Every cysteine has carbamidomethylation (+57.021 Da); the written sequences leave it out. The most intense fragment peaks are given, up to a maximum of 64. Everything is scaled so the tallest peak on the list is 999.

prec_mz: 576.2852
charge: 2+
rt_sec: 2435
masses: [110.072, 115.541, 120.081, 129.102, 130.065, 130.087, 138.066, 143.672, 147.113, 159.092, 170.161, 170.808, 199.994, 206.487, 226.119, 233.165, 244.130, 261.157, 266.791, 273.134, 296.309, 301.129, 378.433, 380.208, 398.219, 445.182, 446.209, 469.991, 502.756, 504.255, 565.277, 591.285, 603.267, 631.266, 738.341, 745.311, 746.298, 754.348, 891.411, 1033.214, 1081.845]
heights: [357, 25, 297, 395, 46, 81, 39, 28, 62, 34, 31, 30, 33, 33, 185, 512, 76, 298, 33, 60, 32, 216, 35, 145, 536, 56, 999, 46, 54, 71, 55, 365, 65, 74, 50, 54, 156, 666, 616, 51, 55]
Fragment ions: 147.113 y1 | 504.255 y4 | 591.285 y5 | 754.348 y6 | 502.756 y8^2 | 261.157 b2 | 398.219 b3 | 891.411 b7 | 446.209 b7^2 | 129.102 y1-18 | 130.087 y1-17 | 244.130 y2-17 | 380.208 b3-18 | 233.165 a2 | 273.134 internal-HY-28 | 301.129 internal-HY | 445.182 internal-HYSG | 110.072 immonium H | 120.081 immonium F | 159.092 immonium W
Best match: FIHYSGWNK
Match probability: 99%
PTMs: none | Chemical formula: C56H74N14O13 | Calculated mass: 1150.5560 Da | Error: -0.1 ppm | Share of listed intensity explained: 84% | Bonds covered: 7 of 8 | Stretches of unproven order: G6-W7

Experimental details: Organism(s): Homo sapiens. Fragmentation used: HCD.